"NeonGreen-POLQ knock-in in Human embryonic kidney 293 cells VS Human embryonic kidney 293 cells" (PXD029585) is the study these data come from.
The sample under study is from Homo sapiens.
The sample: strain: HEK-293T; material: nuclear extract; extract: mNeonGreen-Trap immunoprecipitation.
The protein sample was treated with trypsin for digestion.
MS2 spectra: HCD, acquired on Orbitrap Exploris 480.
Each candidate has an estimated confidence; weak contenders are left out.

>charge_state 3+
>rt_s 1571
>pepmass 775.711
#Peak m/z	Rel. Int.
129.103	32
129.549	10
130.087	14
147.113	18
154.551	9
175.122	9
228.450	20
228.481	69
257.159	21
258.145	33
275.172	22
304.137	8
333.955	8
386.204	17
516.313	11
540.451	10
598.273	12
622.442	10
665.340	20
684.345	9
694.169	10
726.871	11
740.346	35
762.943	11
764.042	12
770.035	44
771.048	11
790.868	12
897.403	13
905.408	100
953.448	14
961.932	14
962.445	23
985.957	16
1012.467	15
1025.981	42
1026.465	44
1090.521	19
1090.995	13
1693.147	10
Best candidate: QARPPDASAARGGEDTNDLQQK [fairly high, 90%]
Matched intensity: 56%
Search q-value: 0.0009
Protein's organism: Homo sapiens
Observed mass: 2324.111 Da
Stretches of unproven order: Q1-D6, A7-G13, E14-D15, N17-D18
Marked peaks:
129.103  y1-H2O
130.087  y1-NH3
147.113  y1
257.159  y2-H2O
258.145  y2-NH3
275.172  y2
386.204  y3-NH3
516.313  y4
665.340  b6
740.346  b15 2+
770.035  prec-NH3 3+
790.868  b16 2+
905.408  b18 2+
953.448  b19-NH3 2+
961.932  b19 2+
1025.981  b20 2+
1090.521  y9